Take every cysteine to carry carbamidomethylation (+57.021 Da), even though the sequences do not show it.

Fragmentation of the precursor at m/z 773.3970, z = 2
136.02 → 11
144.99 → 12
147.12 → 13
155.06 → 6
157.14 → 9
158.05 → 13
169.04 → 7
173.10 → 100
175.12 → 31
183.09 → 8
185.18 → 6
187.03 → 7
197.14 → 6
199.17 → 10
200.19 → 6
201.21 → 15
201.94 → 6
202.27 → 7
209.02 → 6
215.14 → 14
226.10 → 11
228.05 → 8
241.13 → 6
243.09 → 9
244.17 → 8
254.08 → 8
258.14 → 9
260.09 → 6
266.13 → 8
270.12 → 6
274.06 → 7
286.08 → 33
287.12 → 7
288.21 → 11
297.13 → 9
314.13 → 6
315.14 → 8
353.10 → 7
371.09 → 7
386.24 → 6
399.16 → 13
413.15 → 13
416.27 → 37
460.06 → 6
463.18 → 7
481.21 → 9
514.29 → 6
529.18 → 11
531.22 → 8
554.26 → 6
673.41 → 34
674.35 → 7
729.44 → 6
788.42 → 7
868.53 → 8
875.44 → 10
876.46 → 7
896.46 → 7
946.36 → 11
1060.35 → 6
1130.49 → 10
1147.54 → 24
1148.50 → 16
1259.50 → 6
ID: (+43.01)-ELISNASDAADKLR, 0.90
Error: -0.0 ppm
Share of listed intensity explained: 56%
Cleavages seen: 11 of 13
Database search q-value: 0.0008
Taxon: Escherichia coli
Measured neutral mass: 1544.779 Da
Stretches of unproven order: S4-N5
Peak annotations: {"y1": 175.12, "y2": 288.21, "y3": 416.27, "y4": 531.22, "y6": 673.41, "y7": 788.42, "y8": 875.44, "y9": 946.36, "y11": 1147.54, "b1": 173.10, "b2": 286.08, "b3": 399.16, "b11": 1130.49, "y1-H2O": 157.14, "y1-NH3": 158.05, "y2-H2O": 270.12, "y4-NH3": 514.29, "a1": 144.99, "a2": 258.14, "a3": 371.09, "y6 isotope": 674.35, "y8 isotope": 876.46, "y11 isotope": 1148.50}

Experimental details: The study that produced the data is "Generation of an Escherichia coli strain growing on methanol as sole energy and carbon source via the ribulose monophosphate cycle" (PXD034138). Species: Escherichia coli. The study compares the proteome of an ancestral methanol-dependent Escherichia coli strain (BW25113 ΔfrmA ΔtpiA expressing mdh, hps and phi) grown on methanol plus pyruvate with that of an evolved synthetic methylotroph grown on methanol alone. Five biological replicate cultures per strain were harvested at mid-exponential phase and analysed by label-free proteomics. Conditions of this sample: material: cells. The proteins had been digested by trypsin. The mass spectrometer was Orbitrap Fusion Lumos. Low-resolution MS/MS; allow 0.5 m/z on fragment masses.